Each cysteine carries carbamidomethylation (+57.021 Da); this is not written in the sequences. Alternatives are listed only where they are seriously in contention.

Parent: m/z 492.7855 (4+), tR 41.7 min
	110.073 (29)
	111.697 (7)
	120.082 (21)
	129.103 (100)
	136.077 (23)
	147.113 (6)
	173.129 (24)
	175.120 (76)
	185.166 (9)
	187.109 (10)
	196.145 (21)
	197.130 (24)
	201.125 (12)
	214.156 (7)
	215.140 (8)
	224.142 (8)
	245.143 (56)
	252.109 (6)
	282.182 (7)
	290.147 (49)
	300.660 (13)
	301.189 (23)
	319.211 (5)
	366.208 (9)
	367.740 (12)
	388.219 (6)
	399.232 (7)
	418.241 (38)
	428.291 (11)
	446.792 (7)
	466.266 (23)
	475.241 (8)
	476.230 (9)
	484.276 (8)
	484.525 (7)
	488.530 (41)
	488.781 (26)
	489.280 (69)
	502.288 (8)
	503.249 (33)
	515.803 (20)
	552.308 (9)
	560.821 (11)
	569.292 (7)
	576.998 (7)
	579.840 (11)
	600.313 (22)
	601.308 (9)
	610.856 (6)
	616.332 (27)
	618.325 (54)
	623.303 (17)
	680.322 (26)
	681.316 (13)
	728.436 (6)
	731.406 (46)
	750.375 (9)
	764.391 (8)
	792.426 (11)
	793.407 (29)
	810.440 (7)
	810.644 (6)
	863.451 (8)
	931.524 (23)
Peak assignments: H immonium 110.07, F immonium 120.08, internal-VT-CO 173.13, y1 175.12, internal-VT 201.13, a2 214.16, b2-H2O 224.14, y4^2+ 245.14, internal-HN 252.11, y2 290.15, y5-H2O^2+ 300.66, y6^2+ 366.21, y3 418.24, internal-KVTV 428.29, y8^2+ 466.27, b4-H2O 475.24, b4-NH3 476.23, parent-NH3^4+ 488.53, parent-NH3^4+ isotope 488.78, y4 489.28, y9^2+ 515.80, b10-H2O^2+ 560.82, y5-H2O 600.31, y5 618.33, b5-NH3 623.30, b6-NH3 680.32, y6 731.41, b7-H2O 792.43, b7-NH3 793.41, b7 810.44, y8 931.52
Matches:
#1 QLHNFGIKVTVLEAKDR (prob. 99%)
Formula: C88H146N26O25 | Error: +9.0 ppm | Bonds covered: 9 of 16 | Protein: Lysine-specific histone demethylase 2 (KDM1B, Q8NB78) | Order taken from the database: Q1-I7, T10-V11

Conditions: organism=Homo sapiens. The proteins were cleaved with trypsin. Fragmentation method: HCD.